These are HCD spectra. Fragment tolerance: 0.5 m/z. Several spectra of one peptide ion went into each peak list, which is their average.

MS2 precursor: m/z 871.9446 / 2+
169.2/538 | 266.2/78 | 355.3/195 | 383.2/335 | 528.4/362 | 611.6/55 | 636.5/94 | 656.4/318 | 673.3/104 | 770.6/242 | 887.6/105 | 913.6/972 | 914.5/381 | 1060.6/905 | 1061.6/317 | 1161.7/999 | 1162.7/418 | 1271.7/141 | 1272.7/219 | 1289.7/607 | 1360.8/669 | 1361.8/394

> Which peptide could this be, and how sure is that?
DAPVAQTFGSLQQPQR
Estimated probability: 0.99
Alternative assignments: -

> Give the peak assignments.
b2-H2O+ 169.2
b3-H2O+ 266.2
a4+ 355.3
b4+ 383.2
y4+ 528.4
y11-H2O++ 636.5
y5+ 656.4
b9+ 887.6
y8+ 913.6
y8+ 13C 914.5
y9+ 1060.6
y9+ 13C 1061.6
y10+ 1161.7
y10+ 13C 1162.7
y11-H2O+ 1271.7
y11-NH3+ 1272.7
y11+ 1289.7
y12+ 1360.8
y12+ 13C 1361.8

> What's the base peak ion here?
Identity of m/z 1161.7: y10+ - the last 10 residues (TFGSLQQPQR), charge 1+.

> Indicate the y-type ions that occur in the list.
y4, y5, y8, y9, y10, y11 and y12.

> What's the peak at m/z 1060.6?
The m/z 1060.6 peak is y9+, meaning the last 9 residues (FGSLQQPQR), charge 1+.